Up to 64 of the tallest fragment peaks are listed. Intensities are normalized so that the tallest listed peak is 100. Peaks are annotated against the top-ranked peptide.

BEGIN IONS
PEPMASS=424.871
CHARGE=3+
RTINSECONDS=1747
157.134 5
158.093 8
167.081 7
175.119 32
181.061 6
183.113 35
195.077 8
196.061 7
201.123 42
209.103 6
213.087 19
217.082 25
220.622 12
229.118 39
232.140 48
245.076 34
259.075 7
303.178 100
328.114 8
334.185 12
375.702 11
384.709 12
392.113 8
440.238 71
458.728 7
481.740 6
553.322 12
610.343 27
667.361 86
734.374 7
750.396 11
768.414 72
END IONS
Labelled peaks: 175.119 = y1 +R, 232.140 = y2 +G, 303.178 = y3 +A, 440.238 = y4 +H, 220.622 = y4^2, 553.322 = y5 +L, 610.343 = y6 +G, 667.361 = y7 +G, 334.185 = y7^2, 768.414 = y8 +T, 384.709 = y8^2, 229.118 = b2 +LD, 158.093 = y1-NH3, 750.396 = y8-H2O, 375.702 = y8-H2O^2, 201.123 = a2, 209.103 = HA internal, 217.082 = DE-CO internal, 245.076 = DE internal, 392.113 = DEM[Oxidation] internal
Leading candidate: LDEM[Oxidation]TGGLHAGR
Probability: 99%
Calculated mass: 1271.5928 Da; Cleavages seen: 9 of 11; Observed mass: 1271.591 Da

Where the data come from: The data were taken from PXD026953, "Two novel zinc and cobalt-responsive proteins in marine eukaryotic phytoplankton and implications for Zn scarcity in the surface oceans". Conditions of this sample: organism: Thalassiosira pseudonana; strain: CCMP1335; material: whole cells; treatment: cobalt added (no zinc); time: log phase; medium: EDTA-buffered trace metal seawater medium. The proteins underwent trypsin digestion. Instrument: Q Exactive.